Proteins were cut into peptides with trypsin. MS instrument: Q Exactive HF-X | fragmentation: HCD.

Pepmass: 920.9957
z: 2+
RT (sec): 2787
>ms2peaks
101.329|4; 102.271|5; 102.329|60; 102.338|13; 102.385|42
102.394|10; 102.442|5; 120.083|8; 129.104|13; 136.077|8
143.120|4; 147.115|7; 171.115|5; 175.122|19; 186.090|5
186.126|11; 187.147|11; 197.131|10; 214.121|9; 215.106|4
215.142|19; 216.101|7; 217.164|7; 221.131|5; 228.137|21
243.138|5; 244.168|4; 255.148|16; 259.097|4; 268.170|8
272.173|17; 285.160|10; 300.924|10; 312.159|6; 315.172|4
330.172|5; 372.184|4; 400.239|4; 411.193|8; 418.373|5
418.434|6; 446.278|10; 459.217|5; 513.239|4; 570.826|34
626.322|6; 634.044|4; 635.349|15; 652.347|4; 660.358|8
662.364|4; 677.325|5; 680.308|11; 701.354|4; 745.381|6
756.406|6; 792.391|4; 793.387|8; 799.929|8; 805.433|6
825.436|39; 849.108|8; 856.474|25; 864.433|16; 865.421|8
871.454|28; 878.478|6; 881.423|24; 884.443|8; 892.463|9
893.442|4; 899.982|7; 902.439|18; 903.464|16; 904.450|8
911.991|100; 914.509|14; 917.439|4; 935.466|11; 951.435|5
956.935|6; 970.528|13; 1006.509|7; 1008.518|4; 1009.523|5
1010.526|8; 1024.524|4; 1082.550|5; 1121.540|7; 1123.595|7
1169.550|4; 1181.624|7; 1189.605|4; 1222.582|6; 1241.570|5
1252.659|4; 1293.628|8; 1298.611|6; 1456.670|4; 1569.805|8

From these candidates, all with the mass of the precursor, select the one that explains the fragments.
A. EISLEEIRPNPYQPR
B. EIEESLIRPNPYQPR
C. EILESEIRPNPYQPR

A
Looking at matched b and y ions, we get 14 for A, 12 for B and 12 for C.

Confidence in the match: 0.99
Interpreted peaks: immonium Y at 136.077, y1 at 175.122, a2 at 215.142, b2 at 243.138, y2-NH3 at 255.148, y2 at 272.173, b3-H2O at 312.159, b3 at 330.172, internal LEE at 372.184, y3 at 400.239, internal SLEE at 459.217, y9^2 at 570.826, y10^2 at 635.349, y5 at 660.358, b6 at 701.354, y12^2 at 756.406, y13^2 at 799.929, b14-NH3^2 at 825.436, y14^2 at 856.474, y7 at 871.454, p-H2O^2 at 911.991, b8 at 970.528, y8-NH3 at 1010.526, b10 at 1181.624, y10-NH3 at 1252.659, b13 at 1569.805